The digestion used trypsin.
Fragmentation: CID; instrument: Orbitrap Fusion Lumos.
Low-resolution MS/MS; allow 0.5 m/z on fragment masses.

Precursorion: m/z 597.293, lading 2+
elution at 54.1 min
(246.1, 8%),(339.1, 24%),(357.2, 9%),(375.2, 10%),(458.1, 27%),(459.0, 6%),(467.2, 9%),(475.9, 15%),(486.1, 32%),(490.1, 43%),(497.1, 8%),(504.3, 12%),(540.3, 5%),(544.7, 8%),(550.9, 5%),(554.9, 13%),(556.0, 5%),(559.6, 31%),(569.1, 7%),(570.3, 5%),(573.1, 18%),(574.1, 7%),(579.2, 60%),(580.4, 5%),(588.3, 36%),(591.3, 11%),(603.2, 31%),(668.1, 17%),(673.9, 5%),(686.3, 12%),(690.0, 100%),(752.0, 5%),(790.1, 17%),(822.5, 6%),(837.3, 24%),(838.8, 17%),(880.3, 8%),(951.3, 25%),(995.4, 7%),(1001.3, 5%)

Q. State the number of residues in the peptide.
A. Residue count: 10.

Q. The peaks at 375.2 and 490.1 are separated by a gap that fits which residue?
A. A residue mass of 115.0, that of aspartate (D), matches the observed gap of 114.9.

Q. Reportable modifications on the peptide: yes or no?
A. No modification to report.

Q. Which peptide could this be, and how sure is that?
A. ELNFSLDEAR
Chance of being right: 99%

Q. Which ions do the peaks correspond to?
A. 490.1 [y_4+], 588.3 [precursor-H2O++], 603.2 [y_5+], 951.3 [y_8+], 339.1 [b_3-H2O+], 837.3 [y_7+], 686.3 [b_6-H2O+], 504.3 [b_4+], 591.3 [b_5+], 375.2 [y_3+], 467.2 [y_8-H2O++], 357.2 [b_3+], 246.1 [y_2+], 1001.3 [b_9-H2O+]

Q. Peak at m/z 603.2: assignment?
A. That peak, m/z 603.2, is y_5+: the last 5 residues (LDEAR), charge 1+.

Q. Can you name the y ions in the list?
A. y2, y3, y4, y5, y7 and y8.

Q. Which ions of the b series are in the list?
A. b3, b4 and b5.

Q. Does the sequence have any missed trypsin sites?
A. It has none.